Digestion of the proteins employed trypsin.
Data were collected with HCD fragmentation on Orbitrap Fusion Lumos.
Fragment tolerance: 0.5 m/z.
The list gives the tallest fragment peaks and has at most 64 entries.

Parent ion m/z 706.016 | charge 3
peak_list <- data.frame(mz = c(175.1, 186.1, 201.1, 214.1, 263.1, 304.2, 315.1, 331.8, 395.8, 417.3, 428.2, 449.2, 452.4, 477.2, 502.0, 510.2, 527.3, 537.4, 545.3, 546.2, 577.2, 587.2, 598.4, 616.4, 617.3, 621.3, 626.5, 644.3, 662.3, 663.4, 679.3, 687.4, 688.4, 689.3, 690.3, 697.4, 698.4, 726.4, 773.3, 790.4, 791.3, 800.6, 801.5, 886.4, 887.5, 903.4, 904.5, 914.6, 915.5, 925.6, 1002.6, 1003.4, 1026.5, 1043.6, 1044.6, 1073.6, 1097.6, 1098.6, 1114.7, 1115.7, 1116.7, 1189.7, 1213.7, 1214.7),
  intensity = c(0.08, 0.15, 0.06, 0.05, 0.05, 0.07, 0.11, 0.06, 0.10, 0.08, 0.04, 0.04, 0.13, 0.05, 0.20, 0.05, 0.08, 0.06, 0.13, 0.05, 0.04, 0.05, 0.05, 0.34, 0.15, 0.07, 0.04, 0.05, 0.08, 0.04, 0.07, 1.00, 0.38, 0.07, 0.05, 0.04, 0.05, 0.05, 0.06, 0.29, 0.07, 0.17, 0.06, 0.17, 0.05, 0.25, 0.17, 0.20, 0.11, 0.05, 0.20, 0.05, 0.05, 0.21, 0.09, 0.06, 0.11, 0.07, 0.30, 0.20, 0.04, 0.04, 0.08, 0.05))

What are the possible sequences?
* NVDM[+15.9949]DAQLVAENIAAQLER: 0.99

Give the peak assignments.
175.1	y(1)
304.2	y(2)
417.3	y(3)
545.3	y(4)
616.4	y(5)
687.4	y(6)
800.6	y(7)
914.6	y(8)
1043.6	y(9)
1114.7	y(10)
1213.7	y(11)
214.1	b(2)
662.3	b(6)
790.4	b(7)
395.8	b(7)^2
903.4	b(8)
452.4	b(8)^2
1002.6	b(9)
502.0	b(9)^2
1073.6	b(10)
537.4	b(10)^2
527.3	y(4)-H2O
1026.5	y(9)-NH3
1097.6	y(10)-NH3
644.3	b(6)-H2O
773.3	b(7)-NH3
886.4	b(8)-NH3
186.1	a(2)
546.2	y(4) M+1
617.3	y(5) M+1
663.4	b(6) M+1
688.4	y(6) M+1
791.3	b(7) M+1
801.5	y(7) M+1
887.5	b(8)-NH3 M+1
904.5	b(8) M+1
915.5	y(8) M+1
1003.4	b(9) M+1
1044.6	y(9) M+1
1098.6	y(10)-NH3 M+1
1115.7	y(10) M+1
1214.7	y(11) M+1

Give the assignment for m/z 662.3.
The peak at m/z 662.3 is the ion b(6), which here means the first 6 residues (NVDMDA), charge 1+.

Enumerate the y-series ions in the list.
y1, y2, y3, y4, y5, y6, y7, y8, y9, y10 and y11.